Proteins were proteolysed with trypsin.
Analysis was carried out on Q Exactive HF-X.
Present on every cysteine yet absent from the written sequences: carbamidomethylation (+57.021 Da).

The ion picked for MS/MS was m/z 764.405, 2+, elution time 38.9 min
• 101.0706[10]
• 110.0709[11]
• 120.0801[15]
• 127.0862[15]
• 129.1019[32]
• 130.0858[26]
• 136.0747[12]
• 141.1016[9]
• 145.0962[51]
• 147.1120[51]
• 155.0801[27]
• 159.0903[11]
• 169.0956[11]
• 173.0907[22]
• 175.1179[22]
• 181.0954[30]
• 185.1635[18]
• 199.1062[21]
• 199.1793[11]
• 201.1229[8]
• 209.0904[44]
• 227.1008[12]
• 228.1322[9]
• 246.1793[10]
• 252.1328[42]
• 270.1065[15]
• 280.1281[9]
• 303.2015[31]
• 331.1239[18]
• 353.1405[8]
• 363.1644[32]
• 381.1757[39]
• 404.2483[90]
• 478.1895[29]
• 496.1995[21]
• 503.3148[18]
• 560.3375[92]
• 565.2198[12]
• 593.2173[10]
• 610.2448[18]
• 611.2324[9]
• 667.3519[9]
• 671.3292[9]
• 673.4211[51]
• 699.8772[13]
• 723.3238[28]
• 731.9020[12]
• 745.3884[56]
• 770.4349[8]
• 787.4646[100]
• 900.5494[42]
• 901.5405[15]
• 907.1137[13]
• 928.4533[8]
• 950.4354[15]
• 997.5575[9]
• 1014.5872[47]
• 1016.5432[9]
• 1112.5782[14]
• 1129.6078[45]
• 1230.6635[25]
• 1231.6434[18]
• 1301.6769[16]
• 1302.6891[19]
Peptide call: EPATDNLNLGVTGVK (confident, 99%)
PTMs: none | Calculated mass: 1526.7940 Da | Intensity explained: 68% | Backbone bonds with an ion: 14 of 14 | Measured neutral mass: 1526.795 Da | Residues the ladder does not order: none
Peak labels: y8 787.4646, y6 560.3375, y4 404.2483, y7 673.4211, int(AT-CO) 145.0962, y1 147.1120, y10 1014.5872, y11 1129.6078, b2-H2O 209.0904, y9 900.5494, b4-H2O 381.1757, y1-H2O 129.1019, y3 303.2015, b7-H2O 723.3238, int(AT-H2O) 155.0801, y1-NH3 130.0858, y12 1230.6635, int(AT) 173.0907, a2 199.1062, b5-H2O 496.1995, int(TDN) 331.1239, b6-H2O 610.2448, y5 503.3148, y11-NH3 1112.5782, y14^2 699.8772, b2 227.1008, int(PA) 169.0956, y2 246.1793, int(NL) 228.1322, b3-H2O 280.1281, y10-NH3 997.5575, b6-NH3 611.2324, int(PA-CO) 141.1016, y8-NH3 770.4349, int(VT) 201.1229